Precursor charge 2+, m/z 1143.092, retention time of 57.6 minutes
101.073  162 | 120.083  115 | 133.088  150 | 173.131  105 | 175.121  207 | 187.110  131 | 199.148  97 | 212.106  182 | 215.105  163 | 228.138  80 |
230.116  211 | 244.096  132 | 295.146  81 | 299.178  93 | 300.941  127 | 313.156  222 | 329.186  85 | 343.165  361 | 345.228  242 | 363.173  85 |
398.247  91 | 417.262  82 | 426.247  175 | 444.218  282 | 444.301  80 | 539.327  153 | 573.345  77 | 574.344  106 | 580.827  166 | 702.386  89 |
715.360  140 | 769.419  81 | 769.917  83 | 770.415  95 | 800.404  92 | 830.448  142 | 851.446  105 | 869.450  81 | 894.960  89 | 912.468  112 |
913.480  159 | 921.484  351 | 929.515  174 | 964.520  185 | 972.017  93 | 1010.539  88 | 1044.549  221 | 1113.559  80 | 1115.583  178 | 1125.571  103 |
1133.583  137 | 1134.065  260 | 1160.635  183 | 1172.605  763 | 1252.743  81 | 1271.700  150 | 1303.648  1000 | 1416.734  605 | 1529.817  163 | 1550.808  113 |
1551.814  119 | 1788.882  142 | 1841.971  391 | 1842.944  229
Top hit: DVQTPNTLIMGADVQEEVGLR (almost certain, 99%)
Theoretical neutral mass: 2284.1369 Da; Bond coverage: 16 of 20; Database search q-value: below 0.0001; Measured neutral mass: 2284.169 Da
Explained peaks: 101.073: imm(Q); 175.121: y(1)+; 187.110: a(2)+; 212.106: int(PN); 215.105: b(2)+; 228.138: int(VQ); 230.116: int(QT); 244.096: int(GAD); 295.146: int(TPN-H2O); 313.156: int(TPN); 329.186: int(VQT); 343.165: b(3)+; 345.228: y(3)+; 444.218: b(4)+; 444.301: y(4)+; 539.327: int(PNTLI); 573.345: y(5)+; 702.386: y(6)+; 830.448: y(7)+; 851.446: b(8)-H2O+; 869.450: b(8)+; 912.468: y(17)-H2O++; 921.484: y(17)++; 929.515: y(8)+; 964.520: b(9)-H2O+; 972.017: y(18)++; 1044.549: y(9)+; 1113.559: b(10)+; 1115.583: y(10)+; 1172.605: y(11)+; 1303.648: y(12)+; 1416.734: y(13)+; 1529.817: y(14)+; 1841.971: y(17)+

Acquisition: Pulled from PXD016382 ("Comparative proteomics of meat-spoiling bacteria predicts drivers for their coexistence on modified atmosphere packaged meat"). The sample: material: bacterial cells; medium: meat simulation medium; time: exponential growth phase. Proteins were subjected to digestion with trypsin. Fragmentation was carried out by HCD, with Q Exactive HF-X as the instrument.